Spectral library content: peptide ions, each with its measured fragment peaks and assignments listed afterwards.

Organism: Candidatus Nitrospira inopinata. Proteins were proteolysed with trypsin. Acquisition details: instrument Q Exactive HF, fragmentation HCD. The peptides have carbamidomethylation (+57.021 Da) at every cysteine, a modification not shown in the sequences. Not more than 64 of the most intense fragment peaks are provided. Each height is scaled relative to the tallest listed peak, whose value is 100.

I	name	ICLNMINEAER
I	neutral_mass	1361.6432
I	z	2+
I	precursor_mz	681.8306
(101.072 7);
(104.053 7) M immonium;
(110.072 11);
(116.071 8);
(120.081 13);
(127.087 14);
(129.103 12);
(131.118 33);
(133.043 8) C(cam) immonium;
(133.086 19);
(157.134 6);
(158.093 5) y1-NH3;
(173.129 100);
(175.119 46) y1;
(177.113 5);
(178.054 9);
(183.113 8);
(201.124 27);
(210.026 7);
(212.899 5);
(214.675 7);
(217.137 14);
(228.135 5);
(233.075 86);
(245.132 14);
(246.127 31) a2;
(257.096 12);
(274.122 52) b2;
(296.198 9);
(299.137 5);
(316.151 9);
(327.131 7);
(344.157 10);
(366.178 5);
(375.199 10) y3;
(387.272 14);
(388.166 12) int(CLN);
(471.219 5);
(488.247 18);
(502.299 5);
(504.242 5) y4;
(560.296 7);
(589.332 31);
(601.332 9);
(618.285 30) y5;
(659.855 6);
(660.356 11);
(672.842 5);
(688.400 34);
(731.370 30) y6;
(819.441 58);
(845.457 35);
(862.410 27) y7;
(959.426 7) y8-NH3;
(976.454 58) y8;
(1004.558 10);
(1030.535 10);
(1047.563 8);
(1072.512 6) y9-NH3;
(1089.537 64) y9;
(1119.586 26);
(1145.565 28);
(1162.590 11);
(1249.572 11) y10
$$$$
ID confidence: high